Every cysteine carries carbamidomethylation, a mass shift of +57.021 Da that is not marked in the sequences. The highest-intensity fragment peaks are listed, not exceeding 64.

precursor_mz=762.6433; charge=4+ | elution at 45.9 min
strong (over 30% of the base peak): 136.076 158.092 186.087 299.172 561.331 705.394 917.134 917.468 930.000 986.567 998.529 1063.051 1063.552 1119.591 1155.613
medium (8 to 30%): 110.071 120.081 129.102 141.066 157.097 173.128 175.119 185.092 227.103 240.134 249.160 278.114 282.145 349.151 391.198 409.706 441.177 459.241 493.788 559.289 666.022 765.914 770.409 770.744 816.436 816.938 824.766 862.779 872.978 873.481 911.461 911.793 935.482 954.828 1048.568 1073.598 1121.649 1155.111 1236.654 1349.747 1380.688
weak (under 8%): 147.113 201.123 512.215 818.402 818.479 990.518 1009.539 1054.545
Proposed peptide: NAIYNYALEHNLTFFDIREQHGLLR
Certainty: 0.99
Close rivals: none found
Calculated monoisotopic mass: 3046.5413 Da; Matched intensity: 75%; Bonds covered: 16 of 24; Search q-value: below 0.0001; Precursor neutral mass: 3046.544 Da; Order not shown by the fragments: N1-A2, F14-D16, I17-Q20, H21-L23
Ions assigned: y1+ +R = 175.12; y9+ = 1121.65; y9++ = 561.33; y12++ +FFD = 765.91; y13++ +T = 816.44; y14++ +L = 872.98; y15++ +N = 930.00; y16++ +H = 998.53; y16+++ = 666.02; y17++ +E = 1063.05; y18++ +L = 1119.59; y19++ +A = 1155.11; y19+++ = 770.41; y20++ +Y = 1236.65; y20+++ = 824.77; y21+++ +N = 862.78; y22+++ +Y = 917.13; y23+++ +I = 954.83; b2+ +NA = 186.09; b3+ +I = 299.17; b20+++ = 818.40; b23++ +HGL = 1380.69; y17-NH3++ = 1054.55; b3-NH3+ = 282.15; a2+ = 158.09; internal-YN = 278.11; internal-NYA = 349.15; internal-IYN = 391.20; internal-YNY = 441.18; internal-YNYA = 512.22; imm H = 110.07; imm F = 120.08; imm Y = 136.08; y19+++ iso1 = 770.74; y13++ iso1 = 816.94; y14++ iso1 = 873.48; y22+++ iso1 = 917.47; y17++ iso1 = 1063.55; y19++ iso1 = 1155.61

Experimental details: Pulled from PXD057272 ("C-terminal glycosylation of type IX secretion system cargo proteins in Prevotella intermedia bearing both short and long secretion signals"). Species: Prevotella intermedia ATCC 25611 = DSM 20706. Peptides were produced with trypsin as the protease. Recorded on Orbitrap Fusion Lumos.